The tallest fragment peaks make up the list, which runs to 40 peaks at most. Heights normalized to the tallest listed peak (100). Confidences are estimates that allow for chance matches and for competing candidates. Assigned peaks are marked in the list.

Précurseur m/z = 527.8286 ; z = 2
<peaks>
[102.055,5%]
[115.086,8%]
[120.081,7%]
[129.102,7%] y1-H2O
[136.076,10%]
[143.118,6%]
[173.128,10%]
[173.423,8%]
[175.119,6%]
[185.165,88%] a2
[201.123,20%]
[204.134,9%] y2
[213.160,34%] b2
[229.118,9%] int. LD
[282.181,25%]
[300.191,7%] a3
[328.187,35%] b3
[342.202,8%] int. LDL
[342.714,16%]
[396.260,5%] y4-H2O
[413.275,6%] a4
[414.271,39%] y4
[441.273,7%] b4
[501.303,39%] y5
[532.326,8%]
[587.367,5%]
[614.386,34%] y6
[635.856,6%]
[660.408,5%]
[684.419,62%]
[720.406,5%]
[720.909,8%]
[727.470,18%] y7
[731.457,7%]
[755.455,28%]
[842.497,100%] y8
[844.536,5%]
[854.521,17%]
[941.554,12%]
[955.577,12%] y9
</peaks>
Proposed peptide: VLDLLSPIGK (secure, 99%)
Theoretical neutral mass: 1053.6434 Da | Intensity explained: 61% | Backbone bonds with an ion: 7 of 9
Likely also present: LSVAPLWLR, charge 2, m/z 527.82; its peaks: y1 175.12, b2 201.12, y4 587.37, y5 684.42, y6 755.46, y7 854.52, y8 941.55

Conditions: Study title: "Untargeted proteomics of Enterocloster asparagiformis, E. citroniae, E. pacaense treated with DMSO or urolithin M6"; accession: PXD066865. Sample details: material: cell lysate; treatment: vehicle (DMSO); time: 4 h. Cleavage enzyme: trypsin. Instrument: Orbitrap Fusion.